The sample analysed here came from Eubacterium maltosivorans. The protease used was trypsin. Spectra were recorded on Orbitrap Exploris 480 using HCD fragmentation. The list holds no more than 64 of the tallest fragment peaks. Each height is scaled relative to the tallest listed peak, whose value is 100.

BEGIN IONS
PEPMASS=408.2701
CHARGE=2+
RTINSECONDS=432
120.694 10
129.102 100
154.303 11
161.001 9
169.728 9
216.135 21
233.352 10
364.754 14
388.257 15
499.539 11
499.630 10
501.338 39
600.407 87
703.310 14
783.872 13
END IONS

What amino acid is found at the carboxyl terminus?
K (lysine).

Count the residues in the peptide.
A total of 8 residues.

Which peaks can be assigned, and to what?
y1-H2O+ at 129.102; y6+ at 600.407; y5+ at 501.338; b2+ at 216.135; y4+ at 388.257; y7++ at 364.754

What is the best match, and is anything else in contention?
SKVIAGLK (0.99)